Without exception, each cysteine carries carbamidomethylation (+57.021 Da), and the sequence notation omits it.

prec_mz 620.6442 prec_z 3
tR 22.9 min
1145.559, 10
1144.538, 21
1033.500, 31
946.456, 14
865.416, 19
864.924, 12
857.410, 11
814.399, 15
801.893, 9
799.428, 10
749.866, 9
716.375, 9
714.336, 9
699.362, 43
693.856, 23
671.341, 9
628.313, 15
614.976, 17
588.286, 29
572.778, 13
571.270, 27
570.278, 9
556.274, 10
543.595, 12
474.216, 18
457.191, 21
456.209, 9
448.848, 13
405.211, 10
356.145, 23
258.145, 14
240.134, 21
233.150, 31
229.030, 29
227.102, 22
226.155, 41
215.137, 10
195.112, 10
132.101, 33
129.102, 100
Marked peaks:
- 132.101: y1
- 233.150: y2
- 588.286: y5
- 716.375: y6
- 946.456: y8
- 1033.500: y9
- 693.856: y12(2+)
- 801.893: y14(2+)
- 258.145: b2
- 474.216: b4
- 571.270: b5
- 699.362: b6
- 1144.538: b10
- 572.778: b10(2+)
- 749.866: b13(2+)
- 814.399: b14(2+)
- 864.924: b15(2+)
- 215.137: y2-H2O
- 570.278: y5-H2O
- 857.410: y15-H2O(2+)
- 240.134: b2-H2O
- 456.209: b4-H2O
- 457.191: b4-NH3
- 405.211: b7-H2O(2+)
- 628.313: b11-NH3(2+)
- 614.976: prec-NH3(3+)
- 226.155: int PK
- 227.102: int EP
- 356.145: int PEE
ID: KESEPKQSTEKPEETL
Conf.: almost certain
PTMs: none
Elemental formula: C78H130N20O32
Calculated monoisotopic mass: 1858.9160 Da
Mass error: -2.8 ppm
Intensity explained: 71%
Backbone bonds with an ion: 11 of 15
Source protein: A-kinase anchor protein 12 (AKAP12, Q02952)
Observed mass: 1858.911 Da
Residues the ladder does not order: K1-E2, S3-E4, T9-E10, P12-E13

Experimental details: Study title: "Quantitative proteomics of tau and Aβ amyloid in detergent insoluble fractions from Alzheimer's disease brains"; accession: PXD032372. The sample was obtained from Homo sapiens. The sample: material: frontal cortex; clinical group: Alzheimer's disease. The proteins underwent Lys-N digestion. Spectra were recorded on Orbitrap Eclipse using HCD fragmentation.